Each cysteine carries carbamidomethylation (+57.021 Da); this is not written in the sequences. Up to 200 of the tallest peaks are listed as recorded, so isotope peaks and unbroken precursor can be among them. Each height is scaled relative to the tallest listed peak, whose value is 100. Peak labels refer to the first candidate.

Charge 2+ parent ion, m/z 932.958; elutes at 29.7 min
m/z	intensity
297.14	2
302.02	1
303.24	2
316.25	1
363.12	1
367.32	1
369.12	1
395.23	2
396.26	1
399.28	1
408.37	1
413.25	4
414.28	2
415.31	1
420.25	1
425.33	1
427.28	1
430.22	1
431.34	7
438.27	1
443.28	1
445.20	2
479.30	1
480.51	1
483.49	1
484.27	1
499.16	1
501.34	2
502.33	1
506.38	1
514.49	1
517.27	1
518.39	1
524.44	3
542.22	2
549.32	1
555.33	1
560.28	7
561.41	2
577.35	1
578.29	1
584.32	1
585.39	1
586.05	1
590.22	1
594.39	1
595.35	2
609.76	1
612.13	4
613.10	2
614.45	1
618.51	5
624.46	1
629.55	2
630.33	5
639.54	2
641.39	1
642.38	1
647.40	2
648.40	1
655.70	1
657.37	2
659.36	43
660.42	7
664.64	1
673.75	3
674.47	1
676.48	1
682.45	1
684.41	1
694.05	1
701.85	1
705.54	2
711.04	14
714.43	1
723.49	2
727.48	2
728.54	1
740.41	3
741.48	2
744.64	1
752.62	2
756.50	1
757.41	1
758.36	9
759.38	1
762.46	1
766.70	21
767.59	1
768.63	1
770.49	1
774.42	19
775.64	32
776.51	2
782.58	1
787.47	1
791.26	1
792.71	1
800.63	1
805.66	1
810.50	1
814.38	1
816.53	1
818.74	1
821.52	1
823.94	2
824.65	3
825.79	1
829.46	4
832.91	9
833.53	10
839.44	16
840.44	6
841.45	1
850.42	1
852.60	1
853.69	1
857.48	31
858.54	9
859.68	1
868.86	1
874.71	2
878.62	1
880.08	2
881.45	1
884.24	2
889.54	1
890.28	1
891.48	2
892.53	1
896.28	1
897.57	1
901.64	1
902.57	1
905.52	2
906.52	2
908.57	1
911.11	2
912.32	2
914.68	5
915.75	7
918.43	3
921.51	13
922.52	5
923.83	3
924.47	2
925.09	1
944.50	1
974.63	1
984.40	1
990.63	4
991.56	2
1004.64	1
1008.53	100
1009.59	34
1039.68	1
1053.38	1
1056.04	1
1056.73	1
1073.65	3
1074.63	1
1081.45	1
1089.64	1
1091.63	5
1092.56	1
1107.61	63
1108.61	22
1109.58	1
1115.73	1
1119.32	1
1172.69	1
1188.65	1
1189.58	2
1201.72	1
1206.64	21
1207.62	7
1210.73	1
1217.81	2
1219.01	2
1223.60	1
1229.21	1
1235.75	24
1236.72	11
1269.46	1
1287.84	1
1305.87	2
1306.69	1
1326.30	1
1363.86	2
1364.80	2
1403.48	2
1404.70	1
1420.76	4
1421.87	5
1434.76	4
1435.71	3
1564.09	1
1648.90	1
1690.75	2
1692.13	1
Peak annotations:
413.25	y4-H2O
431.34	y4
560.28	y5
561.41	y5 isotope
618.51	y11++
630.33	b6
659.36	y6
660.42	y6 isotope
711.04	y13++
740.41	b7-H2O
758.36	b7
759.38	b7 isotope
766.70	y14-H2O++
774.42	y7
775.64	y14++
823.94	y15-H2O++
829.46	a8
832.91	y15++
839.44	b8-H2O
857.48	b8
858.54	b8 isotope
921.51	y8
922.52	y8 isotope
990.63	y9-H2O
1008.53	y9
1009.59	y9 isotope
1073.65	b10-H2O
1074.63	b10-H2O isotope
1091.63	b10
1092.56	b10 isotope
1107.61	y10
1108.61	y10 isotope
1189.58	b11-NH3
1206.64	b11
1207.62	b11 isotope
1235.75	y11
1236.72	y11 isotope
1363.86	y12
1364.80	y12 isotope
1420.76	y13
1434.76	b13
1435.71	b13 isotope
Top candidate: SLDEGQKVSFDVEQGAR
Confidence in the match: high
Monoisotopic mass: 1863.8963 Da
Intensity explained: 72%
Source protein: Cold shock protein CspC (cspC, P39158)
Protein positions: 40-56
Observed mass: 1863.901 Da

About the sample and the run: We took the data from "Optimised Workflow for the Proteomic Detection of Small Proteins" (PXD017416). Sample origin: Bacillus subtilis subsp. subtilis str. 168. Sample details: strain: 168 trp+; material: cells (intracellular proteins); extract: Arg-C digest; method: LTQ Orbitrap Elite, CID. Fragmentation was done with CID. Low-resolution MS/MS; allow 0.5 m/z on fragment masses.